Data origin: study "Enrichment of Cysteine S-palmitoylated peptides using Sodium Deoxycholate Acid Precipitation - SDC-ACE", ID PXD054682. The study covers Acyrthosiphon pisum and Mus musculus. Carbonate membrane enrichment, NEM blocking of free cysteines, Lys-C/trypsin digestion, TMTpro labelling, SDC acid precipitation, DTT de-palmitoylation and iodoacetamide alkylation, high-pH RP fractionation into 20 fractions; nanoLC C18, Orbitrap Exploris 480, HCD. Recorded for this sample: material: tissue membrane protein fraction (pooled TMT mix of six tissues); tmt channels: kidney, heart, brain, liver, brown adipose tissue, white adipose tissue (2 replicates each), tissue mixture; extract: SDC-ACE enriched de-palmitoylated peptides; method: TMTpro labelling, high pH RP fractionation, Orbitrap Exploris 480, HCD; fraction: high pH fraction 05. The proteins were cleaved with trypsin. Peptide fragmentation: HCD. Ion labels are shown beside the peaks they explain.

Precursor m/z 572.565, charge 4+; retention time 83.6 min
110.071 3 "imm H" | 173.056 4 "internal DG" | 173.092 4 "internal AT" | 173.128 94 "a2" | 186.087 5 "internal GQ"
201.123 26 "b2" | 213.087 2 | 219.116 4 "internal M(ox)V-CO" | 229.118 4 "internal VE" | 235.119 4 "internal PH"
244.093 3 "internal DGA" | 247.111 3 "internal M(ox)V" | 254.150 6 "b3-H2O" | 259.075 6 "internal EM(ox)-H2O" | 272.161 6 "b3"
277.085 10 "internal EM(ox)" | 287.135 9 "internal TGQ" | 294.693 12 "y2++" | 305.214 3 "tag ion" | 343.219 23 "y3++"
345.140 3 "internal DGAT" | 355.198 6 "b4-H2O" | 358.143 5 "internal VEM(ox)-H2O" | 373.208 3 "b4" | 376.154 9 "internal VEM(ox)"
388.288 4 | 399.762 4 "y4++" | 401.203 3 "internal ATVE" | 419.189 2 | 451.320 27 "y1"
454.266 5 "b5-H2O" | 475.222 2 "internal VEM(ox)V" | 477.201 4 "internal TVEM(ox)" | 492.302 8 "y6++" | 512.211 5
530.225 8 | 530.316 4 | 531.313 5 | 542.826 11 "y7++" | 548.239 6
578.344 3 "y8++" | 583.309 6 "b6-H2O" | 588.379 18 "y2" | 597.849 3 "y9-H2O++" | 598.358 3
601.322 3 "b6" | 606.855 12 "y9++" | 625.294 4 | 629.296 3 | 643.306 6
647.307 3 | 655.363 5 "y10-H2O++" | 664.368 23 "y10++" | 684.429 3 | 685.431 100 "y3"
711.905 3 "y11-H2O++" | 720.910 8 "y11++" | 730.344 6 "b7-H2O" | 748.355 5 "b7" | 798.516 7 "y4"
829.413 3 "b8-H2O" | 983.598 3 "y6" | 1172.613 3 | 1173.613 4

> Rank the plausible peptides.
- SIATVEM(ox)VIDGATGQLPHK(tmtpro), 99%

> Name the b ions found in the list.
b2, b3, b4, b6 and b7.

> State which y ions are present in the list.
y1, y2, y3, y4, y6, y7, y8, y9, y10 and y11.

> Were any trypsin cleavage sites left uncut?
None.

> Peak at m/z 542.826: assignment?
The m/z 542.826 peak is y7++, meaning the last 7 residues (TGQLPHK), charge 2+.